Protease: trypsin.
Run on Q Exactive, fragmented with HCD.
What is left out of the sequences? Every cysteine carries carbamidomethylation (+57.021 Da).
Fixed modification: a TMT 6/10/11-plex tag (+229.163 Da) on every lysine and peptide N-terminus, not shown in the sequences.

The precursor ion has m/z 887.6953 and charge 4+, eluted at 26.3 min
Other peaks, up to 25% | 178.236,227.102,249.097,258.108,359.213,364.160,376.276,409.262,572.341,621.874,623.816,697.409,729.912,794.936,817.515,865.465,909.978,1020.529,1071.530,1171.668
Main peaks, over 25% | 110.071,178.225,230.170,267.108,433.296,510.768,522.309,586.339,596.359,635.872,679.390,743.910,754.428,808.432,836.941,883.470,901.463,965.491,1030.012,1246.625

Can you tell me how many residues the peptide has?
26 residues in total.

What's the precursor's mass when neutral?
From (m/z − 1.00728) × 4 we get 3546.752 Da.

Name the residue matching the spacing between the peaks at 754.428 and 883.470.
Gap of 129.042 observed, consistent with residue mass 129.043 for glutamate (E).

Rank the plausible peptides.
ETKPEQVSEEGEQETAAPEHEGTYGK [0.99]

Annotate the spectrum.
110.071	H immonium
227.102	int. PE
230.170	tag ion
249.097	int. EH-H2O
258.108	int. EQ
267.108	int. EH
359.213	b1
364.160	int. PEH
376.276	y1
409.262	b3²⁺
433.296	y2
510.768	y7²⁺
522.309	b5²⁺
586.339	b6²⁺
596.359	y3
623.816	y9²⁺
635.872	b7²⁺
679.390	b8²⁺
697.409	y4
743.910	b9²⁺
754.428	y5
808.432	b10²⁺
817.515	b3
836.941	b11²⁺
865.465	y6-H2O
883.470	y6
901.463	b12²⁺
965.491	b13²⁺
1020.529	y7
1030.012	b14²⁺
1071.530	b15-H2O²⁺
1171.668	b6
1246.625	y9